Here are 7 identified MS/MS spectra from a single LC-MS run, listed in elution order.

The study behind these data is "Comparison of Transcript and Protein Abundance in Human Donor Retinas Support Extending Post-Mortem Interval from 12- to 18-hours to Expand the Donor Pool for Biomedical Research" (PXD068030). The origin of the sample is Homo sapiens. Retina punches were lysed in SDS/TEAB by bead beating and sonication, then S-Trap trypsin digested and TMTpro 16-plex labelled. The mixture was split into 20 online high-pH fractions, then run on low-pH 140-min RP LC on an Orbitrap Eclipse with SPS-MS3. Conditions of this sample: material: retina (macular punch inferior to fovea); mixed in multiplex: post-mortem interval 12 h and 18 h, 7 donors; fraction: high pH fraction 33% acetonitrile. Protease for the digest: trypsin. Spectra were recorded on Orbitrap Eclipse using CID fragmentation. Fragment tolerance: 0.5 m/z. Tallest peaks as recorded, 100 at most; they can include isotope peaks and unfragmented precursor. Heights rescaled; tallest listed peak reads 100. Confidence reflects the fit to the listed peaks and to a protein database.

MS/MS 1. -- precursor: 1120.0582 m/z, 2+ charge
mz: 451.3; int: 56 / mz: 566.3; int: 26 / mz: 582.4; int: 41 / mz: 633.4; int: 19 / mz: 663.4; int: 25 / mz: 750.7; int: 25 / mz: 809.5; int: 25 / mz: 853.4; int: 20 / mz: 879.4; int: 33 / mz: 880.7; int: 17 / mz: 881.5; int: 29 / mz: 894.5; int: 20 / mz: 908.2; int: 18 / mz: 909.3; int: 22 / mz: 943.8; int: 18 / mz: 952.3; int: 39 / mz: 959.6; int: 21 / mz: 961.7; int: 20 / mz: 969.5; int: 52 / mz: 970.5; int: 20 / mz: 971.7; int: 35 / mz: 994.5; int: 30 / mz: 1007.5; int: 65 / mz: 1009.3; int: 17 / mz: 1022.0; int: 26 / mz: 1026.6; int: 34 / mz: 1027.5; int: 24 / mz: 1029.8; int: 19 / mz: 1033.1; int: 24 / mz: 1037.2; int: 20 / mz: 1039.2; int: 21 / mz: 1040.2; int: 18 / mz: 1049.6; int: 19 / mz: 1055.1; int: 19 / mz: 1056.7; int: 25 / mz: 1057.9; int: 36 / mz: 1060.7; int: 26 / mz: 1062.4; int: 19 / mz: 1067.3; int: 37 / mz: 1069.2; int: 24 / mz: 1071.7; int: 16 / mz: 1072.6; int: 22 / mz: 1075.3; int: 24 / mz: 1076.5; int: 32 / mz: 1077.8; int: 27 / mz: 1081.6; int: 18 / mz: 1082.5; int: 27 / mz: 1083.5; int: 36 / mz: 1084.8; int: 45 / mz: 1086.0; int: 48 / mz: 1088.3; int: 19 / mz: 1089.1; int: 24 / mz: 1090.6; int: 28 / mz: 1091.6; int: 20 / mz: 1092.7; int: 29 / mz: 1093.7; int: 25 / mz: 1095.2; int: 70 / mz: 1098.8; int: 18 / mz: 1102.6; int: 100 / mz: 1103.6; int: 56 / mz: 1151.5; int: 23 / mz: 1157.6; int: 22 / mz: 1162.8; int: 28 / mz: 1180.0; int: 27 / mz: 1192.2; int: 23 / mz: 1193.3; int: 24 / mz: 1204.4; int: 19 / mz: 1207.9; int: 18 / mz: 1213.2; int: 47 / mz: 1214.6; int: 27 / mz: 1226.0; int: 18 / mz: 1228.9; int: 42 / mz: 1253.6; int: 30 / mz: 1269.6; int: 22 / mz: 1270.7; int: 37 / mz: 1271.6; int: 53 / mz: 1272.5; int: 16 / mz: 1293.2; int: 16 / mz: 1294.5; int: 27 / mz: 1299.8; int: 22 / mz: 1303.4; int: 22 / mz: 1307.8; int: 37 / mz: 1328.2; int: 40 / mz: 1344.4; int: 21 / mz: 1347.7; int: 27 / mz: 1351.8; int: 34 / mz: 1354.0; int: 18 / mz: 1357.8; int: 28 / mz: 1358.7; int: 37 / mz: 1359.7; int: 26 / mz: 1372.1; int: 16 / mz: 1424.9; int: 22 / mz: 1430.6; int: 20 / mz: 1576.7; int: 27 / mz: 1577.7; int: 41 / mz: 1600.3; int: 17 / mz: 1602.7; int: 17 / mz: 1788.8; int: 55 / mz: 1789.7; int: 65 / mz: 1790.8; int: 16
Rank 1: (+304.21)-GMGLSMGSMIC(+57.02)GWDK(+304.21) picked at isotope +1 85% or something else 15%
Elemental formula: C83[13C]14H158N20[15N]4O27S4 | Calculated monoisotopic mass: 2237.0962 Da | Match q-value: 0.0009 | Taxon: Homo sapiens | Precursor neutral mass: 2238.102 Da (M+1 peak) | Stretches of unproven order: G1-L4, S5-M6, G7-M9, G12-W13
Assignments: 1007.5 b8-H2O, 451.3 y1, 969.5 y5, 881.5 b6, 1357.8 y9, 1082.5 y6, 566.3 y2, 809.5 y4, 663.4 b4, 1269.6 b10, 970.5 y5 iso1, 853.4 a6

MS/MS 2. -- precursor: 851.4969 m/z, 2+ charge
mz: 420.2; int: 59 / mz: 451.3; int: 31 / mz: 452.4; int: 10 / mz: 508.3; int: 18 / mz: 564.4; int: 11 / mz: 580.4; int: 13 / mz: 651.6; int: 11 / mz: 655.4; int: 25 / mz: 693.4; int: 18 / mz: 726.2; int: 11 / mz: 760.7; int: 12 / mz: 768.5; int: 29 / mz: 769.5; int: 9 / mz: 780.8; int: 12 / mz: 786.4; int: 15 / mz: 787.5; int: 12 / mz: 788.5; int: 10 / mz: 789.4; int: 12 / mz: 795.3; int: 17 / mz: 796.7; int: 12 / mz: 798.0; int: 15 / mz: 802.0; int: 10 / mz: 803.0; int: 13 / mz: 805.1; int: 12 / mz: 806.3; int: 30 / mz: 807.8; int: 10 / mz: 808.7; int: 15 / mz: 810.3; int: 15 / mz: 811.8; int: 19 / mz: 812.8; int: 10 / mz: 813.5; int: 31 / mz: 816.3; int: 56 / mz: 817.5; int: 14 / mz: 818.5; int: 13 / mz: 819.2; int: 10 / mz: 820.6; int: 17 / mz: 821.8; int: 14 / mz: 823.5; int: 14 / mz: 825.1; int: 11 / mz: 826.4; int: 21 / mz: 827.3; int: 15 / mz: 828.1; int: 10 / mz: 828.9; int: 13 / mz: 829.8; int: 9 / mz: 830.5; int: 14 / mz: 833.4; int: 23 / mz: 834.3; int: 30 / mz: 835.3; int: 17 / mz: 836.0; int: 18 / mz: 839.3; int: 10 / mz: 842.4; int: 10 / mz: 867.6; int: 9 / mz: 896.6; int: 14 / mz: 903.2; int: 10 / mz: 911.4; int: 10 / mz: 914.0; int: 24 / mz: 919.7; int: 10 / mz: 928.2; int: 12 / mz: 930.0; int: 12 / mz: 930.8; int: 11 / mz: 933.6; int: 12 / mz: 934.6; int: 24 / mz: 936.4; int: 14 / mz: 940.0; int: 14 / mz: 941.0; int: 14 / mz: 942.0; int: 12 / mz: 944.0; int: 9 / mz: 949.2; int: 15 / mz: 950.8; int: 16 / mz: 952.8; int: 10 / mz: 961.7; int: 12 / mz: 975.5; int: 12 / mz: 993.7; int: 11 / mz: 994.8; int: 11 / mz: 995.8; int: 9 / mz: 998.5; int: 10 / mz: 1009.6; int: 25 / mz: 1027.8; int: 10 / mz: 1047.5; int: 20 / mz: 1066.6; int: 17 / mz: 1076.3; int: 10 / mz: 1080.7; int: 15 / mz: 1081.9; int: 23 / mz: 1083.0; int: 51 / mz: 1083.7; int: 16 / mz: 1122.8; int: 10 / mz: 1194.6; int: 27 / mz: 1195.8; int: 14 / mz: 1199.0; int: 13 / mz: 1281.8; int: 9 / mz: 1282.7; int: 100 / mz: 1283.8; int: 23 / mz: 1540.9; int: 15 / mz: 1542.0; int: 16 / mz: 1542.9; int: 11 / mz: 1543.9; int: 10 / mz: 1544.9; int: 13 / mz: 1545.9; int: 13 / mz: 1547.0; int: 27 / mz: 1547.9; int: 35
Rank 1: (+304.21)-N(+0.98)C(+57.02)ILQLFGK(+304.21) 99%
Elemental formula: C65[13C]14H130N14[15N]4O20S | Calculated monoisotopic mass: 1700.9781 Da | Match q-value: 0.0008 | Precursor neutral mass: 1700.979 Da | Stretches of unproven order: none
Assignments: 1282.7 y8, 420.2 b1, 451.3 y1, 806.3 b4, 768.5 y4, 1194.6 b7, 655.4 y3, 1009.6 y6, 934.6 b5, 1283.8 y8 iso1, 693.4 b3, 508.3 y2, 896.6 y5, 1195.8 b7 iso1, 580.4 b2, 789.4 b4-NH3, 1122.8 y7, 452.4 y1 iso1, 842.4 precursor-H2O^2, 769.5 y4 iso1

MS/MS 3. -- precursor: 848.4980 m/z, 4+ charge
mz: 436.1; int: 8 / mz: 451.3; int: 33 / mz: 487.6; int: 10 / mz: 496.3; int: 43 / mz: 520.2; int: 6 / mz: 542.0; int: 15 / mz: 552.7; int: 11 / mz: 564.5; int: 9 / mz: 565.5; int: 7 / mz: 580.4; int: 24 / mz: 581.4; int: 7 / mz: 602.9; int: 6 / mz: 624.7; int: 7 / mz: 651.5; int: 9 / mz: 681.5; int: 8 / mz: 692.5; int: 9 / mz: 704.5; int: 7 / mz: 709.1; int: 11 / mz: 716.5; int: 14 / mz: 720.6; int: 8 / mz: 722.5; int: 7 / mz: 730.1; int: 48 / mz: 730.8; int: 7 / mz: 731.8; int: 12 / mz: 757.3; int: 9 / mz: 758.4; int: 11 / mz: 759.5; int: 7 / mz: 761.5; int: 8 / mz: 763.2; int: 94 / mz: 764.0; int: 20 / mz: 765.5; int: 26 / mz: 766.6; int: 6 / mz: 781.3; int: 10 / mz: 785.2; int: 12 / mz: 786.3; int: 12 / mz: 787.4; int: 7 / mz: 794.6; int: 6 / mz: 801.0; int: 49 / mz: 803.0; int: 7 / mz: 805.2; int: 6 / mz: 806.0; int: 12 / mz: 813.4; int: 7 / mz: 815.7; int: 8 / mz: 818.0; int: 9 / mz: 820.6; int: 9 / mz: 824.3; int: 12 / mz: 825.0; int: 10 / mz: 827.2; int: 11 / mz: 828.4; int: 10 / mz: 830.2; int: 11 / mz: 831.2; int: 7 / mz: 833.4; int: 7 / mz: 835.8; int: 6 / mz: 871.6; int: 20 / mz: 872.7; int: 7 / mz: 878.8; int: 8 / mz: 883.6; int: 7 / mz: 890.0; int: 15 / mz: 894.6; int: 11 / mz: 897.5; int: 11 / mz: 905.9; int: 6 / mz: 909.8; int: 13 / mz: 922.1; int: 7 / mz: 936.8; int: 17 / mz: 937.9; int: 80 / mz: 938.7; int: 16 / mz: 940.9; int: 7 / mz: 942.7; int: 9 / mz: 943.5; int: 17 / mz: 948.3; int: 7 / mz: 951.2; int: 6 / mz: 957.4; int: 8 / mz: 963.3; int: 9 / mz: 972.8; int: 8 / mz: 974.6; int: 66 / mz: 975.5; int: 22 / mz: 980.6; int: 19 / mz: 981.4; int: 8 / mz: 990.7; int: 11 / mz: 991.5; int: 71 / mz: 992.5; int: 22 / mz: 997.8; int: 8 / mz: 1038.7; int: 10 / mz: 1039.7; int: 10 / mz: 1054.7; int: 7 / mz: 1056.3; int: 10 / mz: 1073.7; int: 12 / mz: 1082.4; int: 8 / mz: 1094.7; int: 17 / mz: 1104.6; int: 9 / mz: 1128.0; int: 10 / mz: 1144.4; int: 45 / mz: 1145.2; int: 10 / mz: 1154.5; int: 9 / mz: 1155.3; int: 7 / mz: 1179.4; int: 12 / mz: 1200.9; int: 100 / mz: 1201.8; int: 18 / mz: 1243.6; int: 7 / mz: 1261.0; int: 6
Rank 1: (+304.21)-LGLLGLPAPK(+304.21)N(+0.98)DFEIVLPENAEK(+304.21) 85% or something else 15%
Elemental formula: C138[13C]21H259N29[15N]6O44 | Calculated monoisotopic mass: 3389.9632 Da | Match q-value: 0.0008 | Taxon: Homo sapiens | Precursor neutral mass: 3389.963 Da | Stretches of unproven order: L1-G5, P7-I15
Assignments: 1200.9 b17^2, 991.5 y6, 974.6 y6-NH3, 1144.4 b16^2, 496.3 y6^2, 451.3 y1, 765.5 y4, 580.4 y2, 975.5 y6-NH3 iso1, 992.5 y6 iso1, 871.6 b6, 1094.7 b15^2, 758.4 b5, 894.6 y5, 1104.6 y7, 651.5 y3, 872.7 b6 iso1, 759.5 b5 iso1, 581.4 y2 iso1, 766.6 y4 iso1

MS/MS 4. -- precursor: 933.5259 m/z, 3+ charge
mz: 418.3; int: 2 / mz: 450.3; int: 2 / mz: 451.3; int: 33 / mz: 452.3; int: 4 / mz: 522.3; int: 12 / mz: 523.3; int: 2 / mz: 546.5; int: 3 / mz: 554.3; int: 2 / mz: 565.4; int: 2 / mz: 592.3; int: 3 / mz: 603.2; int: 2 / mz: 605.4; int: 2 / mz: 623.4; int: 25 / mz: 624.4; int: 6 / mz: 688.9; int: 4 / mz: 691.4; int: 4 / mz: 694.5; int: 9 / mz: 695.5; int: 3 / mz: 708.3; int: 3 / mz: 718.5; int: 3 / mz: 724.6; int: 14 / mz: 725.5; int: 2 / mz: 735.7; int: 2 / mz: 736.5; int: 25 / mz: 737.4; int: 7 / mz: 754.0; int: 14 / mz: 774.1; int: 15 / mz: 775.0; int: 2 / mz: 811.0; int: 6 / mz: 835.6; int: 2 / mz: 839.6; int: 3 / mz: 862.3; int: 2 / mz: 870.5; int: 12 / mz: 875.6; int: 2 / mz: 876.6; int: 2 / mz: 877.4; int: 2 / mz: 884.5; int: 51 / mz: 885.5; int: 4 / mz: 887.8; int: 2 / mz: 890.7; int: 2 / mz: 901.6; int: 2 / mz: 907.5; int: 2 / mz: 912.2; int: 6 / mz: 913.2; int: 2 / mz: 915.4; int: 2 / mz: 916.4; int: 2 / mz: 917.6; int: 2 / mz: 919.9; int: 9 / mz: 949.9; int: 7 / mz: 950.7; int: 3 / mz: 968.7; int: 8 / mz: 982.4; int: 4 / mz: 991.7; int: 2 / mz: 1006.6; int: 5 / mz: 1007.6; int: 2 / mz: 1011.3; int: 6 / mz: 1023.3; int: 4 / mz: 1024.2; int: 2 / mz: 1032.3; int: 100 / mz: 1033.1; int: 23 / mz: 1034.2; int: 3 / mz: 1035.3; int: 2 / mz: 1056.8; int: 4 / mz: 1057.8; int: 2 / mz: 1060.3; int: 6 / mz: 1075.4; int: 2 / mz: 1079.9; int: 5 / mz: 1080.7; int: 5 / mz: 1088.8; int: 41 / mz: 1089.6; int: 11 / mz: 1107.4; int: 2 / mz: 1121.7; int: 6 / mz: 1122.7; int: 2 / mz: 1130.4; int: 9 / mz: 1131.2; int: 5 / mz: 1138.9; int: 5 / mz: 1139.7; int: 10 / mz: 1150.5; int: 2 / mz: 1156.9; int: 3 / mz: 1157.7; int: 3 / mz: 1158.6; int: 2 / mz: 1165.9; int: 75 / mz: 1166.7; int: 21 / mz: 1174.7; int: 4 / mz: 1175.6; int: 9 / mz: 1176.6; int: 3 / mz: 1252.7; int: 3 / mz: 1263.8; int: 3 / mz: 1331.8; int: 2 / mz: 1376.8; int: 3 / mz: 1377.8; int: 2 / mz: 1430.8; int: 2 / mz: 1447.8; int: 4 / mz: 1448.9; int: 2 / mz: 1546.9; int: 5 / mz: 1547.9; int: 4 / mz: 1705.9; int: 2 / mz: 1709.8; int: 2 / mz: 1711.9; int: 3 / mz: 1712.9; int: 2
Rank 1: (+304.21)-LFEPSNGTLLAVMDGNVITAK(+304.21) 99%
Elemental formula: C113[13C]14H210N26[15N]4O37S | Calculated monoisotopic mass: 2797.5545 Da | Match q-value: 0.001 | Taxon: Homo sapiens | Precursor neutral mass: 2797.556 Da | Stretches of unproven order: P4-G7, T8-L9, G15-N16
Assignments: 1032.3 b17^2, 1165.9 b20-H2O^2, 1088.8 b18^2, 451.3 y1, 736.5 y4, 623.4 y3, 774.1 b12^2, 724.6 b11^2, 522.3 y2, 694.5 b3, 1130.4 b19-H2O^2, 737.4 y4 iso1, 624.4 y3 iso1, 1121.7 y8, 1546.9 b12, 1006.6 y7, 1547.9 b12 iso1, 452.3 y1 iso1, 1447.8 b11, 1174.7 b20^2, 718.5 y4-H2O, 1376.8 b10, 839.6 b13^2, 1252.7 y9, 695.5 b3 iso1, 1263.8 b9, 1122.7 y8 iso1, 835.6 y5, 1377.8 b10 iso1, 523.3 y2 iso1, 565.4 b2, 418.3 b1, 875.6 y14^2, 1448.9 b11 iso1, 1007.6 y7 iso1

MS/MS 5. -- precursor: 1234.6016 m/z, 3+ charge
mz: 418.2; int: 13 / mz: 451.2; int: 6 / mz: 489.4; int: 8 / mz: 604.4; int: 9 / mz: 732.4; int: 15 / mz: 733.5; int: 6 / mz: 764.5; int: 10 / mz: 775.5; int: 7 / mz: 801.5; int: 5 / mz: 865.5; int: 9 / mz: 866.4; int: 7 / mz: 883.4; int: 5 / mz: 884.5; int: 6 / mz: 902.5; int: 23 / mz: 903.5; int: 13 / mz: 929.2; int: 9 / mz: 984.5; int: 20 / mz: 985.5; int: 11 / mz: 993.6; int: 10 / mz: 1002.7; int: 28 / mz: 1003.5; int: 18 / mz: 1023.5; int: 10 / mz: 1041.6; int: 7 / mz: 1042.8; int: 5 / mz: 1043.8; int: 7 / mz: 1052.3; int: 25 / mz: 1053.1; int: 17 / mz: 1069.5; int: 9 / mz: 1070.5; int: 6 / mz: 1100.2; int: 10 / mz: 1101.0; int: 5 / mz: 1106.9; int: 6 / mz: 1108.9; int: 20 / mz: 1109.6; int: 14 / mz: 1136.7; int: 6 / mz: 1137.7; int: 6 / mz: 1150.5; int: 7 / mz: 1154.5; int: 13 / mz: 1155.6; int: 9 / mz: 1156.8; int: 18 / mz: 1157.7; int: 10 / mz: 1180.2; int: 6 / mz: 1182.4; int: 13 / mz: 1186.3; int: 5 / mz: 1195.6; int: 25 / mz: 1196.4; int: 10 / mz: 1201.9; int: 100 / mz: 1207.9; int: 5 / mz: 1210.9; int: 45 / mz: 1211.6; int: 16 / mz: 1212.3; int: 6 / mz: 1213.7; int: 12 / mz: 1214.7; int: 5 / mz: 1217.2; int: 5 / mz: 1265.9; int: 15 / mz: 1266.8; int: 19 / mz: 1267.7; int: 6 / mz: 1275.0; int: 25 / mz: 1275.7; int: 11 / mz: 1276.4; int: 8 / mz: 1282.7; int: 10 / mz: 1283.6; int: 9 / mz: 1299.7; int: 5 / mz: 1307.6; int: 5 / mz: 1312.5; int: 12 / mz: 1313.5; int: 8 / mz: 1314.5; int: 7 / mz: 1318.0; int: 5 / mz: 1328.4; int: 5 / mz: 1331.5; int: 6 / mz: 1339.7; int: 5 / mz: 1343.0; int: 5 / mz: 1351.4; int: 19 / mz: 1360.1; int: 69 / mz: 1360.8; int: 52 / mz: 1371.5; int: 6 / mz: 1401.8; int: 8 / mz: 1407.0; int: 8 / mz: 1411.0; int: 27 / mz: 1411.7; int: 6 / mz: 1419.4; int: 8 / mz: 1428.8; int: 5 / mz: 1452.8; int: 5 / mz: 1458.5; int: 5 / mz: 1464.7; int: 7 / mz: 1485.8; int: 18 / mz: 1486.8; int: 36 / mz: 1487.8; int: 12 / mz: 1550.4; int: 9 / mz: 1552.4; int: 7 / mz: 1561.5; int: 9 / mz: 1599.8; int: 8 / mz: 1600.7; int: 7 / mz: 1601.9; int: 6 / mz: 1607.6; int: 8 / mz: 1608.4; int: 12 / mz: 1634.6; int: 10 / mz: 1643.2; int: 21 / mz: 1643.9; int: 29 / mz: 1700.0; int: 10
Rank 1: (+304.21)-LADQC(+47.98)TGLQGFLVFHSFGGGTGSGFTSLLM(+15.99)ER 90%
Elemental formula: C156[13C]7H250N40[15N]2O52S2 | Calculated monoisotopic mass: 3700.7826 Da | Precursor neutral mass: 3700.783 Da | Stretches of unproven order: H15-G18, G19-T21, G22-S23, G24-F25, S27-L29, E31-R32
Assignments: 1201.9 y23-H2O^2, 1360.1 y26^2, 1210.9 y23^2, 1486.8 b11, 1002.7 y19^2, 1052.3 y20^2, 1275.0 y24^2, 1195.6 y11-H2O, 1643.2 y31^2, 1108.9 y21^2 or b17^2, 984.5 b6, 1485.8 y15 or y28^2, 732.4 b4, 418.2 b1, 1182.4 y22^2, 1154.5 b8, 1487.8 b11 iso1, 1213.7 y11, 985.5 b6 iso1, 1700.0 b30^2, 1023.5 b7-H2O, 993.6 y19-H2O^2, 764.5 y6, 1282.7 b9, 865.5 y7, 1283.6 b9 iso1, 1155.6 b8 iso1, 1069.5 y9, 929.2 y18^2, 604.4 b3, 1607.6 y30^2, 489.4 b2, 1599.8 b12, 1419.4 b25^2, 1041.6 b7, 1600.7 b12 iso1, 733.5 b4 iso1, 1136.7 b8-H2O, 1070.5 y9 iso1, 451.2 y3, 1042.8 b7 iso1, 1339.7 b10, 883.4 b5, 1214.7 y11 iso1, 1428.8 y14

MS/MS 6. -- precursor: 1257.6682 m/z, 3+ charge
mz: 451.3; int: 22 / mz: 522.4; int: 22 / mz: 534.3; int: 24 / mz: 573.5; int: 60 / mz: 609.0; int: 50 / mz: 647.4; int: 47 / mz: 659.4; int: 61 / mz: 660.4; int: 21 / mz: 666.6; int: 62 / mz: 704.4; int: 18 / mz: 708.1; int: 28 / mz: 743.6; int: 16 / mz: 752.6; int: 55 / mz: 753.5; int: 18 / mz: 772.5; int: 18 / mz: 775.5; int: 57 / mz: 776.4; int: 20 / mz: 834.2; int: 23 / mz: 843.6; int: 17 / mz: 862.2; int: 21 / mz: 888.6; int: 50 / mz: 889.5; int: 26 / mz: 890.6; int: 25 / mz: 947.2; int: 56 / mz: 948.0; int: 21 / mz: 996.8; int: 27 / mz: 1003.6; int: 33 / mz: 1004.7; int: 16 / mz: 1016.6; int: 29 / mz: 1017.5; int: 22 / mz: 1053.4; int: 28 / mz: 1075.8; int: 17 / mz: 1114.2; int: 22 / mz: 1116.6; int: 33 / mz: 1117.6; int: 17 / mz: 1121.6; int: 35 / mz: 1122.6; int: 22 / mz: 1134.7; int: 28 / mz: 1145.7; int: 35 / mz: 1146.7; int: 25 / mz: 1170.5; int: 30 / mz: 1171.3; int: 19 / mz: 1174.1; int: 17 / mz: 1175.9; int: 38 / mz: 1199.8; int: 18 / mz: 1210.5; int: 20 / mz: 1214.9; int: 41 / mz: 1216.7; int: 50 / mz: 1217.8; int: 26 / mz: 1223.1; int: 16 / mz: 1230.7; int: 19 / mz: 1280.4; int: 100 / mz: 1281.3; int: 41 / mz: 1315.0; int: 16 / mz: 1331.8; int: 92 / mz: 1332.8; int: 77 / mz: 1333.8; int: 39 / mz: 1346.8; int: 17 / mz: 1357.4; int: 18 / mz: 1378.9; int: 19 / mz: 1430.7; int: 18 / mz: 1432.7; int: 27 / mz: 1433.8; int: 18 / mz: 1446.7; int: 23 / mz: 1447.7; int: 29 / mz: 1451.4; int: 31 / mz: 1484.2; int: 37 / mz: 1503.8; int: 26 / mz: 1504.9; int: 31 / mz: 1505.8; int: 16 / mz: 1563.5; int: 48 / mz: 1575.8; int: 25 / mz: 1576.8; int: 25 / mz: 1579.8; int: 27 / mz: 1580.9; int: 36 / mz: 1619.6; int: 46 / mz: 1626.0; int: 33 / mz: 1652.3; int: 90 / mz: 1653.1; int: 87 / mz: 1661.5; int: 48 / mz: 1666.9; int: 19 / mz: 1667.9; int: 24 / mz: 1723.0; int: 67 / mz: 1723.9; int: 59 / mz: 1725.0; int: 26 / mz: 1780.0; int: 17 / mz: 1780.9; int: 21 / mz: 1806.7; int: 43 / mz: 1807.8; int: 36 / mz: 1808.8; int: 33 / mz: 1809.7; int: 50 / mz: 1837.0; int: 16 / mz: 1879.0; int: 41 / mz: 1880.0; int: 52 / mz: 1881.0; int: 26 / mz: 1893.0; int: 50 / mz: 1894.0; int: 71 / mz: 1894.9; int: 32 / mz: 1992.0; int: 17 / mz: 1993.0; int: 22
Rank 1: (+304.21)-SAAIGALQEASEAYLVGLFEDTNLC(+57.02)AIHAK(+304.21) 99%
Elemental formula: C155[13C]14H270N38[15N]4O52S | Calculated monoisotopic mass: 3769.9846 Da | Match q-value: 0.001 | Taxon: Homo sapiens | Precursor neutral mass: 3769.983 Da | Stretches of unproven order: S1-A3, Q8-E9, S11-E12, G17-L18
Assignments: 1331.8 y9, 1332.8 y9 iso1, 1894.0 y14 iso1, 1723.0 y12, 666.6 y9^2, 659.4 y3, 1723.9 y12 iso1, 775.5 b6, 947.2 y14^2, 1880.0 b16 iso1, 1216.7 b10, 888.6 b7, 1893.0 y14, 647.4 b4, 1619.6 y27^2, 1879.0 b16, 1145.7 b9, 1003.6 y6, 1116.6 y7, 1170.5 y18^2, 1053.4 y16^2, 1134.7 y17^2, 996.8 y15^2, 1432.7 b12, 1217.8 b10 iso1, 889.5 b7 iso1, 1503.8 b13, 1576.8 y11 iso1, 1146.7 b9 iso1, 1575.8 y11, 534.3 b3, 1446.7 y10, 1993.0 y15 iso1, 451.3 y1, 522.4 y2, 1780.9 b15 iso1, 660.4 y3 iso1, 862.2 y12^2, 776.4 b6 iso1, 1230.7 y8, 1666.9 b14, 704.4 b5, 1199.8 b10-NH3, 772.5 y4, 1433.8 b12 iso1, 1780.0 b15, 843.6 y5, 1117.6 y7 iso1, 1992.0 y15, 1004.7 y6 iso1

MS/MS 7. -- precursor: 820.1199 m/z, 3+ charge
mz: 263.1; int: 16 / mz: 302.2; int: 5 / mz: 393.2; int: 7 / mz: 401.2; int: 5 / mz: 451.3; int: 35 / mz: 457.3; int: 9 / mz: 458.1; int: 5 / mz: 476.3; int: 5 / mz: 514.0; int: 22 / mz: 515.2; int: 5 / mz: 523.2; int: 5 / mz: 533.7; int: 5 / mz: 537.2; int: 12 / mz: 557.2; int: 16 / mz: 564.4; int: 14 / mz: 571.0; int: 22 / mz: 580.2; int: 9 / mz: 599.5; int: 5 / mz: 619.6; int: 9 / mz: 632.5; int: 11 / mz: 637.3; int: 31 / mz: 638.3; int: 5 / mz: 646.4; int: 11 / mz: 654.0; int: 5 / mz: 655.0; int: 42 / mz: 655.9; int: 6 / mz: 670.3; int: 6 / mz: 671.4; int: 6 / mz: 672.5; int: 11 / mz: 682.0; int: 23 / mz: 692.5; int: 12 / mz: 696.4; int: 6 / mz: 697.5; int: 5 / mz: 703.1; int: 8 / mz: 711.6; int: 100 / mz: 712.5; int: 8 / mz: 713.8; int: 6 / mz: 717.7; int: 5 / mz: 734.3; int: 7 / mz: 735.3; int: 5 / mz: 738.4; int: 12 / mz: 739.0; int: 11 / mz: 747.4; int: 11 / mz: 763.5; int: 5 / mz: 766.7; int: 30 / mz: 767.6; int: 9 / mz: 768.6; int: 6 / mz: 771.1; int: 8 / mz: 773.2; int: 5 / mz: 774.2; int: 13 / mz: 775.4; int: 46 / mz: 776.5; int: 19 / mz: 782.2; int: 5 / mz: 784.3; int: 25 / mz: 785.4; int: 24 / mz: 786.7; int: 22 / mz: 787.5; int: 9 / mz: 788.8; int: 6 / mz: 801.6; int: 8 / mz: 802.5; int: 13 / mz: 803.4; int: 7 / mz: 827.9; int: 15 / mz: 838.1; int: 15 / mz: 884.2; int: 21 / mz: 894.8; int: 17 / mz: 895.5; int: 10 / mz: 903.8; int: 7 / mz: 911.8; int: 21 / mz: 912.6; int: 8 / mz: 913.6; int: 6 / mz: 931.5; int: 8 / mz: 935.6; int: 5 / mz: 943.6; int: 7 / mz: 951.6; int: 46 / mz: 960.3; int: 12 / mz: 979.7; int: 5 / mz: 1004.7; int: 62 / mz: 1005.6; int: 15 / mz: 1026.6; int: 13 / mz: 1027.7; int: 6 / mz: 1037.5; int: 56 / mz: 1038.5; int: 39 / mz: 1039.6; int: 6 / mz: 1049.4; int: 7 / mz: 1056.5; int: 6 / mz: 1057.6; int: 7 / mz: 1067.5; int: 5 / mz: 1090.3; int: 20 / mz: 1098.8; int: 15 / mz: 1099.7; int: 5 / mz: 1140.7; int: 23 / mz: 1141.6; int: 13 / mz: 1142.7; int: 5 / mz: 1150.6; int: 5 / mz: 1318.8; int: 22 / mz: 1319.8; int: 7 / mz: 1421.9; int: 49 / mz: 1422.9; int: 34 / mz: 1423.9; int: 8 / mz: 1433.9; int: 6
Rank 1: (+304.21)-GNPVLQLNPALPGVFGGPYPF 99%
Elemental formula: C112[13C]7H177N25[15N]2O29 | Calculated monoisotopic mass: 2457.3381 Da | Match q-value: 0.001 | Taxon: Homo sapiens | Precursor neutral mass: 2457.338 Da | Stretches of unproven order: G1-N2, P3-V4, L5-L7, P9-A10, P12-V14, P18-Y19, P20-F21
Assignments: 711.6 b11^2, 1037.5 y10, 1421.9 b11, 655.0 b10^2, 1038.5 y10 iso1, 1422.9 b11 iso1, 637.3 y6, 784.3 y7, 1140.7 b8, 571.0 b8^2, 1318.8 y13, 514.0 b7^2, 911.8 b15^2, 263.1 y2, 1098.8 b19^2, 838.1 b14^2, 1026.6 b7, 1141.6 b8 iso1, 672.5 b4, 895.5 b6-H2O, 580.2 y5, 1319.8 y13 iso1, 1027.7 b7 iso1, 476.3 b2, 523.2 y4, 1150.6 y11, 638.3 y6 iso1